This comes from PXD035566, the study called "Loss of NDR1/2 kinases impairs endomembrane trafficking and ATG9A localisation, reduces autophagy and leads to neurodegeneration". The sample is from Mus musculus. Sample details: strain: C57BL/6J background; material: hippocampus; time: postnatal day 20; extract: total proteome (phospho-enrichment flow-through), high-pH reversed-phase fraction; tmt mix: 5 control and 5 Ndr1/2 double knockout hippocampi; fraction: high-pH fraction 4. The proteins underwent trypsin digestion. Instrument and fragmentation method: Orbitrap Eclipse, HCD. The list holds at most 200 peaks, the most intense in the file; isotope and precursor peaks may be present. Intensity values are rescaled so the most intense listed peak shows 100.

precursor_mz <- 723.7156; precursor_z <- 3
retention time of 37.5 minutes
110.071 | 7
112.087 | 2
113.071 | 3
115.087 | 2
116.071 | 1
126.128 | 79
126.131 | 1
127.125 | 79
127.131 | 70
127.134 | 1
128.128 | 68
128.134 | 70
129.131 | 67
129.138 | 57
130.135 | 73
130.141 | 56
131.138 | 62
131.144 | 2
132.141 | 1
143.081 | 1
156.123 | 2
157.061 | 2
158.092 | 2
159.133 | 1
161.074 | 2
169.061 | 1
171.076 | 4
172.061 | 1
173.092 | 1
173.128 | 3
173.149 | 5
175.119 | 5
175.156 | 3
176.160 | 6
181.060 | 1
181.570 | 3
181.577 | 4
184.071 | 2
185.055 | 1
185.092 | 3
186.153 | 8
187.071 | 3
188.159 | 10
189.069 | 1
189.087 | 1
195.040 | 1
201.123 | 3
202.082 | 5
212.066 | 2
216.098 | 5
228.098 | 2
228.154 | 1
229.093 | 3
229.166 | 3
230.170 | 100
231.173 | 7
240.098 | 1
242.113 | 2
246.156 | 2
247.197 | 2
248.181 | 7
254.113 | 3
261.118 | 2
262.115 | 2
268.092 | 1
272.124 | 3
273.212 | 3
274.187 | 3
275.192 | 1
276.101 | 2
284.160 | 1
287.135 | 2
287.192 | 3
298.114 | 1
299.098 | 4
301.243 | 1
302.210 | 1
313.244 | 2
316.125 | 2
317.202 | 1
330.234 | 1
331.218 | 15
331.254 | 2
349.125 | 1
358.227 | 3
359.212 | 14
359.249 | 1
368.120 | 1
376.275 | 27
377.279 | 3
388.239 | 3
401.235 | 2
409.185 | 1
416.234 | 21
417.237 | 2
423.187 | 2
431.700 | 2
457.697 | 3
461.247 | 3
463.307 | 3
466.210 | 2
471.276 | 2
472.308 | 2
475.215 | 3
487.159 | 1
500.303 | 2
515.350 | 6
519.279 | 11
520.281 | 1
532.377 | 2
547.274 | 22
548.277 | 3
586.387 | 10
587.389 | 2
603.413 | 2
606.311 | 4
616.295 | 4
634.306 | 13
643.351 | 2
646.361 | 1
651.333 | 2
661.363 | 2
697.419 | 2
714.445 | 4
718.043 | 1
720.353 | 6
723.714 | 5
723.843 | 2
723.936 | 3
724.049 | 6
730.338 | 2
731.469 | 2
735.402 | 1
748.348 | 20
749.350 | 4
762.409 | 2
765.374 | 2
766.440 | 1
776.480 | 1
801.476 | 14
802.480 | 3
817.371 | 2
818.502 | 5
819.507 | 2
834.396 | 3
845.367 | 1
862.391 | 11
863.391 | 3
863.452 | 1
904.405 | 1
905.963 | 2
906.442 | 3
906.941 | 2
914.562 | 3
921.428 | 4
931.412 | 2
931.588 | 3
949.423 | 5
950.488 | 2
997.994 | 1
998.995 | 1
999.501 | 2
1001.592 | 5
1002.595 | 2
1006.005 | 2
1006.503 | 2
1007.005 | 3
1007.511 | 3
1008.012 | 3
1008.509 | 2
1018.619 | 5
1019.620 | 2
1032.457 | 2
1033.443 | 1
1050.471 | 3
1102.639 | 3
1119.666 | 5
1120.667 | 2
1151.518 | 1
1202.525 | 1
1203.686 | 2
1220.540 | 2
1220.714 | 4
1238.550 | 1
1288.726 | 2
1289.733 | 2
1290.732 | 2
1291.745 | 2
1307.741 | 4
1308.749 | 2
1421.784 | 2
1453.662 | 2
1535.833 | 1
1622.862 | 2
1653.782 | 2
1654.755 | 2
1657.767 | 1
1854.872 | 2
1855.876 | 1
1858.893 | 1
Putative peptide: (tmt)-EGMSNNSTTSISQARK(tmt)
Match probability: 99%
Molecular formula: C82[13C]8H155N25[15N]2O32S; Calculated mass: 2168.1261 Da; Precursor mass error: -0.5 ppm; Explained intensity: 83%; Protein match: Guanine nucleotide-binding protein G(I)/G(S)/G(O) subunit gamma-4 (Gng4, P50153); Residues: 3-18; Organism: Mus musculus; Order taken from the database: none
Labelled peaks: 112.087 is Imm-R-NH3, 126.128 is tag reporter, 126.131 is tag reporter, 127.125 is tag reporter, 127.131 is tag reporter, 127.134 is tag reporter, 128.128 is tag reporter, 128.134 is tag reporter, 129.131 is tag reporter, 129.138 is tag reporter, 130.135 is tag reporter, 130.141 is tag reporter, 131.138 is tag reporter, 131.144 is tag reporter, 132.141 is tag reporter isotope, 161.074 is int(GM-CO), 171.076 is int(ST-H2O), 173.128 is int(SI-CO), 184.071 is int(SN-H2O), 189.069 is int(GM), 189.087 is int(ST), 201.123 is int(SI), 202.082 is int(SN), 216.098 is int(SQ), 229.093 is int(NN), 230.170 is intact tag, 231.173 is intact tag isotope, 276.101 is int(GMS), 287.135 is int(SQA), 298.114 is int(SNN-H2O), 302.210 is y3++, 316.125 is int(SNN), 331.218 is a1, 359.212 is b1, 359.249 is y1-NH3, 376.275 is y1, 377.279 is y1 isotope, 388.239 is a2, 416.234 is b2, 417.237 is b2 isotope, 515.350 is y2-NH3, 519.279 is a3, 520.281 is a3 isotope, 532.377 is y2, 547.274 is b3, 548.277 is b3 isotope, 586.387 is y3-NH3, 587.389 is y3-NH3 isotope, 603.413 is y3, 606.311 is a4, 616.295 is b4-H2O, 634.306 is b4, 714.445 is y4-NH3, 718.043 is precursor-NH3+++, 720.353 is a5, 723.714 is precursor+++, 724.049 is precursor+++ isotope, 730.338 is b5-H2O, 731.469 is y4, 748.348 is b5, 749.350 is b5 isotope, 801.476 is y5-NH3, 802.480 is y5-NH3 isotope, 818.502 is y5, 819.507 is y5 isotope, 834.396 is a6, 845.367 is b6-NH3, 862.391 is b6, 863.391 is b6 isotope, 905.963 is y15++, 914.562 is y6-NH3, 921.428 is a7, 931.412 is b7-H2O, 931.588 is y6, 949.423 is b7, 1001.592 is y7-NH3, 1002.595 is y7-NH3 isotope, 1018.619 is y7, 1019.620 is y7 isotope, 1032.457 is b8-H2O, 1033.443 is b8-NH3, 1050.471 is b8, 1102.639 is y8-NH3, 1119.666 is y8, 1120.667 is y8 isotope, 1151.518 is b9, 1203.686 is y9-NH3, 1220.540 is b10-H2O, 1220.714 is y9, 1238.550 is b10, 1289.733 is y10-H2O, 1290.732 is y10-H2O isotope, 1291.745 is y10-H2O 2nd isotope, 1307.741 is y10, 1308.749 is y10 isotope, 1421.784 is y11, 1535.833 is y12, 1622.862 is y13